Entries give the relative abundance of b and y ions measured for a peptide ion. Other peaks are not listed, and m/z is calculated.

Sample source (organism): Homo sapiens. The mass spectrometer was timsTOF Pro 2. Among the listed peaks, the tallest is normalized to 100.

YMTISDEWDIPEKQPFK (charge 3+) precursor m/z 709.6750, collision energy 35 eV
(294.181 49) y2
(295.111 26) b2
(388.719 46) y6++
(391.234 28) y3
(396.159 44) b3
(437.245 59) y7++
(493.787 31) y8++
(519.293 22) y4
(644.340 38) y10++
(647.388 41) y5
(708.862 38) y11++
(711.302 16) b6
(766.375 100) y12++
(776.430 19) y6
(809.891 73) y13++
(866.433 66) y14++
(873.483 81) y7
(916.957 78) y15++
(917.422 41) b15++
(982.477 30) y16++
(986.567 44) y8
(1101.594 22) y9
(1141.451 25) b9
(1287.673 26) y10
(1531.743 20) y12

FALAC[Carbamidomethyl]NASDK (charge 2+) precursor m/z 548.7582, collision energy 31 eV
(403.234 100) b4
(534.252 74) y5
(694.282 79) y6
(748.345 8) b7
(765.320 64) y7
(878.404 28) y8
(949.441 43) y9

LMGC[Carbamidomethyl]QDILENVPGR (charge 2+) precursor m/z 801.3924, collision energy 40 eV
(329.193 100) y3
(428.262 63) y4
(542.305 54) y5
(671.347 89) y6
(705.269 65) b6
(784.431 78) y7
(818.354 47) b7
(897.515 81) y8
(931.438 49) b8
(1012.542 37) y9
(1060.480 49) b9
(1140.601 57) y10
(1174.523 46) b10
(1357.653 16) y12

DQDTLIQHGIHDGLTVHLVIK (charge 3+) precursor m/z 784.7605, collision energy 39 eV
(260.197 54) y2
(359.120 96) b3
(359.265 36) y3
(460.167 40) b4
(472.349 47) y4
(573.251 28) b5
(609.408 54) y5
(616.362 71) y11++
(629.812 70) b11++
(686.336 42) b6
(687.326 100) b12++
(701.414 55) y13++
(708.477 20) y6
(715.837 48) b13++
(769.944 79) y14++
(772.379 46) b14++
(809.524 45) y7
(814.394 24) b7
(822.902 54) b15++
(833.973 52) y15++
(872.437 45) b16++
(890.515 49) y16++
(922.608 34) y8
(940.966 47) b17++
(947.057 36) y17++
(951.453 57) b8
(979.630 60) y9
(997.508 30) b18++
(997.581 59) y18++
(1008.474 28) b9
(1047.042 50) b19++
(1055.094 72) y19++
(1094.657 44) y10
(1103.584 25) b20++
(1121.559 26) b10
(1231.716 12) y11
(1373.644 31) b12